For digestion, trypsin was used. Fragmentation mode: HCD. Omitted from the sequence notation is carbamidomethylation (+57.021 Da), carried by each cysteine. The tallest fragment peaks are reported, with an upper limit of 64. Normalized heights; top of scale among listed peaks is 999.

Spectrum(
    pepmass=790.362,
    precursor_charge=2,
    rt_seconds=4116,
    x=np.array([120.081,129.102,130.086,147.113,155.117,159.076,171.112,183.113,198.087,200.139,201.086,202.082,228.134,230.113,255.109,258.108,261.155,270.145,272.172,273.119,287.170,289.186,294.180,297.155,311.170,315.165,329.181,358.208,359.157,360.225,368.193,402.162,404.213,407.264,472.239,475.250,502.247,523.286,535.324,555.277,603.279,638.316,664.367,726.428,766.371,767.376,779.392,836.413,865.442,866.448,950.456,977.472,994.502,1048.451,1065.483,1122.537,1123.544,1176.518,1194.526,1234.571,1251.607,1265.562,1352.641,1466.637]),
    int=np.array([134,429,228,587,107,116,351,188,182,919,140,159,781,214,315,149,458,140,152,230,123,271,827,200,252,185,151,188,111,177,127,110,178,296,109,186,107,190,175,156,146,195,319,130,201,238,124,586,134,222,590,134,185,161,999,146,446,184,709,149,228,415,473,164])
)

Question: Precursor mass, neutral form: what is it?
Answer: By the relation M = (m/z − 1.00728) × 2, M is 1578.709 Da.

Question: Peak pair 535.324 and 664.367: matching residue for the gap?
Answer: Gap of 129.043 observed, consistent with residue mass 129.043 for glutamate (E).

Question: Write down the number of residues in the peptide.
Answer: It has 15 residues.

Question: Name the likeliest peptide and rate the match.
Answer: LGGSAEDNGDEQIFK
ID confidence: almost certain, 99%

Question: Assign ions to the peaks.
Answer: 120.08 imm(F), 129.10 y1-H2O, 130.09 y1-NH3, 147.11 y1, 159.08 internal-SA, 171.11 b2, 200.14 a3, 201.09 internal-AE, 202.08 internal-GGS, 228.13 b3, 230.11 internal-EQ-CO, 258.11 internal-EQ, 273.12 internal-GGSA, 287.17 a4, 294.18 y2, 297.16 b4-H2O, 315.17 b4, 368.19 b5-H2O, 407.26 y3, 535.32 y4, 664.37 y5, 779.39 y6, 836.41 y7, 950.46 y8, 1048.45 y9-NH3, 1065.48 y9, 1176.52 y10-H2O, 1194.53 y10, 1265.56 y11, 1466.64 y14

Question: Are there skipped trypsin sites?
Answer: Count: 0.

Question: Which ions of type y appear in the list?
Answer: y1, y2, y3, y4, y5, y6, y7, y8, y9, y10, y11 and y14.